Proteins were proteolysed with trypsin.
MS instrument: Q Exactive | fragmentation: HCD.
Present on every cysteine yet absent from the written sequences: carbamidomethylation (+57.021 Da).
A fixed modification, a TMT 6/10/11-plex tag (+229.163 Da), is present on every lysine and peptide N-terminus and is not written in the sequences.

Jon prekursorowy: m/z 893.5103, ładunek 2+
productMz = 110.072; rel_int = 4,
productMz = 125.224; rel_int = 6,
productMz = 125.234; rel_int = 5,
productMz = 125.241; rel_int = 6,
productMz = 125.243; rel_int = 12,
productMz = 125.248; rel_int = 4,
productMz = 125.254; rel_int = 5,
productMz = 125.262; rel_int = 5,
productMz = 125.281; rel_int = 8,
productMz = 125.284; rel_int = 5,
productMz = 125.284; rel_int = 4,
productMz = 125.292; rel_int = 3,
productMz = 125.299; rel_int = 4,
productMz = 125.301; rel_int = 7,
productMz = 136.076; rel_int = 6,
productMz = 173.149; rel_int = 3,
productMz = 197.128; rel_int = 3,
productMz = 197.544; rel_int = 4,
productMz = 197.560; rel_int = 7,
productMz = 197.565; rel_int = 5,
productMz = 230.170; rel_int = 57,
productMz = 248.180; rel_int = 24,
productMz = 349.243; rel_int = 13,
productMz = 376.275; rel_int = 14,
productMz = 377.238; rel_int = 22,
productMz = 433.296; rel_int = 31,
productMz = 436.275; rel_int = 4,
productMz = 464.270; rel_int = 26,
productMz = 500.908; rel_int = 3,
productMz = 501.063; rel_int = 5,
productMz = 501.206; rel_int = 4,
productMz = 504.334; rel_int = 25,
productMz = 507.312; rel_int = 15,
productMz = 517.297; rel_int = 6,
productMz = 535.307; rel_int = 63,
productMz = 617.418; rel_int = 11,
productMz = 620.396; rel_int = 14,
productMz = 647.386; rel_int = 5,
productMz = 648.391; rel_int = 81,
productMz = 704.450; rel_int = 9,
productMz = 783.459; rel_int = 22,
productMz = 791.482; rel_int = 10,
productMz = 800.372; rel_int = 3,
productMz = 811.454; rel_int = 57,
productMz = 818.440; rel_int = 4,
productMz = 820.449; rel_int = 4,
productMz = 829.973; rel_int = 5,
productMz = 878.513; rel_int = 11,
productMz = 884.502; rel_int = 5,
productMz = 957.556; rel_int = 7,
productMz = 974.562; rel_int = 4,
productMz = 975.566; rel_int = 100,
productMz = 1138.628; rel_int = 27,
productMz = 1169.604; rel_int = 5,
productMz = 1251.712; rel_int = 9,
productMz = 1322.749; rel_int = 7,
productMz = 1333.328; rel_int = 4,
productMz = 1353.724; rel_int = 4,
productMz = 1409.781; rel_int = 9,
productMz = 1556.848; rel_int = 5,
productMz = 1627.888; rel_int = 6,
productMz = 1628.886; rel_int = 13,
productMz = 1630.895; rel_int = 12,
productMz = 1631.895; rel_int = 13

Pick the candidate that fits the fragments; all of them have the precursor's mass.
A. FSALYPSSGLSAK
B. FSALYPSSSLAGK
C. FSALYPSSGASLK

The peptide is FSALYPSSSLAGK (B).

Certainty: near certain, 99%
Peak assignments:
| m/z | ion |
|---|---|
| 376.275 | y1 |
| 433.296 | y2 |
| 504.334 | y3 |
| 617.418 | y4 |
| 704.450 | y5 |
| 791.482 | y6 |
| 878.513 | y7 |
| 975.566 | y8 |
| 1138.628 | y9 |
| 1251.712 | y10 |
| 1322.749 | y11 |
| 1409.781 | y12 |
| 377.238 | b1 |
| 464.270 | b2 |
| 535.307 | b3 |
| 648.391 | b4 |
| 811.454 | b5 |
| 1169.604 | b9 |
| 1353.724 | b11 |
| 957.556 | y8-H2O |
| 517.297 | b3-H2O |
| 349.243 | a1 |
| 436.275 | a2 |
| 507.312 | a3 |
| 620.396 | a4 |
| 783.459 | a5 |
| 884.502 | prec-H2O++ |
| 136.076 | immonium Y |
| 230.170 | intact tag |